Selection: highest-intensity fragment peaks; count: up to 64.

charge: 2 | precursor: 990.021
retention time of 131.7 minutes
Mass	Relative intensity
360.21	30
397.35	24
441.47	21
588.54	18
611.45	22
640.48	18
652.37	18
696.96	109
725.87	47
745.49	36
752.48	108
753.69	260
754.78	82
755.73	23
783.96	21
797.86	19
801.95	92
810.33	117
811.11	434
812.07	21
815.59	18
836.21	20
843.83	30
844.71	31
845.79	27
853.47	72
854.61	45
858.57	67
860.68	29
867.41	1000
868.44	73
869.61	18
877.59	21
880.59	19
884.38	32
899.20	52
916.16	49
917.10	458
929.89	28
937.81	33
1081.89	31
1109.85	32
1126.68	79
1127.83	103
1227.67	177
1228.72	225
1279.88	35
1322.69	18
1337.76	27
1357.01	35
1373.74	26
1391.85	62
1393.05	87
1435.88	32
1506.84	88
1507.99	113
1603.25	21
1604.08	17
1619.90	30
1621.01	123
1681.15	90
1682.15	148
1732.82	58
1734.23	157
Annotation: y3 at 360.21, y10 at 1126.68, y11 at 1227.67, b8 at 752.48, b9 at 853.47, b14 at 1391.85, b15 at 1506.84, b16 at 1619.90, y12-H2O at 1337.76, b14-H2O at 1373.74, b9 isotope at 854.61
Call: GGIAPDLQTPQEALDLIVE
Reliability: 90%
Mods: none
Molecular formula: C87H143N21O31
Calculated monoisotopic mass: 1978.0259 Da
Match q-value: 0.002
Protein's organism: Schizosaccharomyces pombe
Stretches of unproven order: G1-Q8, P10-L14, I17-E19

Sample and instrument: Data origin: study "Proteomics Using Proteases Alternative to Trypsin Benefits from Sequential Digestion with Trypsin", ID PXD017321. The sample was sourced from Schizosaccharomyces pombe OY26. Sample details: strain: oy26; material: whole cell lysate; extract: in-gel digest with GluC. The digestion used Glu-C. Run on LTQ Orbitrap Elite, fragmented with CID. The fragment scans are low resolution (about ±0.5 m/z).